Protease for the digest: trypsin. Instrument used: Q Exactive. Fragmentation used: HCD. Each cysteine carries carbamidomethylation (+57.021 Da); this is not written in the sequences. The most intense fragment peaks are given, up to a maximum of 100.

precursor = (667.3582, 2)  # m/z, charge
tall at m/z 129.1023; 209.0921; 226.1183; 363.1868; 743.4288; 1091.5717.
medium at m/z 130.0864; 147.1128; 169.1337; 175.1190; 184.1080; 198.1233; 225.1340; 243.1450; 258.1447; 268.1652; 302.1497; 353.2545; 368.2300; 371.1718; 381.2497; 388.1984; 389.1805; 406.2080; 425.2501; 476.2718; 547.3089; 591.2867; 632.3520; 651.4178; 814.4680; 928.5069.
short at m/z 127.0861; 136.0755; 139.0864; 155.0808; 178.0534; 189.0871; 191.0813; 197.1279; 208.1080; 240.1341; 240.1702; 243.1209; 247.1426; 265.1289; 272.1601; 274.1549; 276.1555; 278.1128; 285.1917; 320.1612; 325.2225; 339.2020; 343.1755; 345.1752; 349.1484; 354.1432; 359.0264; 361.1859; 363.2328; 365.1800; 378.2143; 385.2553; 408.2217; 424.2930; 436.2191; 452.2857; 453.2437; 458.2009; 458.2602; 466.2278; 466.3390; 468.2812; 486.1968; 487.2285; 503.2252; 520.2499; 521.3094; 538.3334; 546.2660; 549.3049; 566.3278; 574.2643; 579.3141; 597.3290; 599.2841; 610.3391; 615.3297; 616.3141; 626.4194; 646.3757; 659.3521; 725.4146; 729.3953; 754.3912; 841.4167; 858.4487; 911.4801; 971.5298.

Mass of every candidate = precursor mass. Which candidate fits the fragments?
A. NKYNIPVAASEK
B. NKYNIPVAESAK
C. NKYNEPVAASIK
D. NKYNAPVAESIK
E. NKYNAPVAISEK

Candidate E.

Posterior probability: 0.99
Annotated peaks: 129.1023 = y1-H2O | 130.0864 = y1-NH3 | 136.0755 = immonium Y | 147.1128 = y1 | 169.1337 = PV-CO internal | 197.1279 = PV internal | 225.1340 = b2-H2O | 226.1183 = b2-NH3 | 243.1450 = b2 | 258.1447 = y2-H2O | 268.1652 = APV internal | 272.1601 = AIS internal | 276.1555 = y2 | 278.1128 = YN internal | 339.2020 = APVA internal | 345.1752 = y3-H2O | 349.1484 = YNA internal | 363.1868 = y3 | 378.2143 = a3 | 381.2497 = PVAI internal | 388.1984 = b3-H2O | 389.1805 = b3-NH3 | 406.2080 = b3 | 458.2602 = y4-H2O | 468.2812 = PVAIS internal | 476.2718 = y4 | 503.2252 = b4-NH3 | 520.2499 = b4 | 547.3089 = y5 | 574.2643 = b5-NH3 | 591.2867 = b5 | 610.3391 = y11 2+ | 646.3757 = y6 | 725.4146 = y7-H2O | 743.4288 = y7 | 814.4680 = y8 | 841.4167 = b8-NH3 | 858.4487 = b8 | 911.4801 = y9-NH3 | 928.5069 = y9 | 971.5298 = b9 | 1091.5717 = y10